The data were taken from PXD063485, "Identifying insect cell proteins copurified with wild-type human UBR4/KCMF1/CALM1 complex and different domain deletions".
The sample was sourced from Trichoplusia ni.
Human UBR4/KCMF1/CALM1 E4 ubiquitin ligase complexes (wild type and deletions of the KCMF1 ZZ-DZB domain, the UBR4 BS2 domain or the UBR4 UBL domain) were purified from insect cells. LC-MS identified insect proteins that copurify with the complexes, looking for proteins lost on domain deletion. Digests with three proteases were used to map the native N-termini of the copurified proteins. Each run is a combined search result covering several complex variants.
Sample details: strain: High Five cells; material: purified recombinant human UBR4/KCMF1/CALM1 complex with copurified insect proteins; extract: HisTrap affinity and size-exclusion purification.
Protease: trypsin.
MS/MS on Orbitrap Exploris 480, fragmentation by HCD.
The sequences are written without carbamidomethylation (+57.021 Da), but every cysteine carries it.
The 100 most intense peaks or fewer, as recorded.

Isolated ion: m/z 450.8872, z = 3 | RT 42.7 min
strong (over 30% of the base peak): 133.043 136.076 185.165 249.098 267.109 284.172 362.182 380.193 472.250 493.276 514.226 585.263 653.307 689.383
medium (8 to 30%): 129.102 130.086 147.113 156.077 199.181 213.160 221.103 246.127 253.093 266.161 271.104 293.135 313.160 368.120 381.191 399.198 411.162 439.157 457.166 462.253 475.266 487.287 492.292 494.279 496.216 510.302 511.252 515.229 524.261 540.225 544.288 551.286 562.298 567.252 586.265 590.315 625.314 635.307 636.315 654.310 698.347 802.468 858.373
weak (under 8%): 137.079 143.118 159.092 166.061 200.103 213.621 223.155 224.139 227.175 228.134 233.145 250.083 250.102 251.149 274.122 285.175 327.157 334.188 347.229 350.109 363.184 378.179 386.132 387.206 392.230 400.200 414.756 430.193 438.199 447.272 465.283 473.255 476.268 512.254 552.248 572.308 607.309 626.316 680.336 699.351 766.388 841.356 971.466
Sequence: EHILCLADDHK
Posterior probability: 0.99
Molecular formula: C57H91N17O19S
Precursor mass error: -0.0 ppm
Bonds covered: 9 of 10
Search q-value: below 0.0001
From protein: Calsyntenin-1 (LOC113495942, A0A7E5VQW4)
Species: Trichoplusia ni
Measured neutral mass: 1349.640 Da
Residues the ladder does not order: E1-H2
Labelled peaks: y5 (585.263); Imm-C(cam) (133.043); b3 (380.193); b2 (267.109); y2 (284.172); b2-H2O (249.098); y4 (514.226); b5 (653.307); b4 (493.276); b3-H2O (362.182); y3 (399.198); y6 (698.347); y5 M+1 (586.265); y2-H2O (266.161); y5-H2O (567.252); b4-H2O (475.266); y1-H2O (129.102); y4-H2O (496.216); internal DDH (368.120); internal ADDH (439.157); y1 (147.113); internal DH (253.093); a5 (625.314); y3-H2O (381.191); y1-NH3 (130.086); y7 (858.373); b5 M+1 (654.310); y4 M+1 (515.229); internal LC-CO (246.127); internal IL-CO (199.181); b4 M+1 (494.279); y5²⁺ (293.135); y2 M+1 (285.175); b3-H2O M+1 (363.184); y6 M+1 (699.351); y6-H2O (680.336); b4-H2O M+1 (476.268); b5²⁺ (327.157); b6 (766.388); internal LC (274.122); a4 (465.283); y7-NH3 (841.356); internal ILC (387.206); a5 M+1 (626.316); internal IL (227.175); internal HI (251.149); b2-H2O M+1 (250.102); y3²⁺ (200.103); internal HI-CO (223.155); y8 (971.466); y3 M+1 (400.200)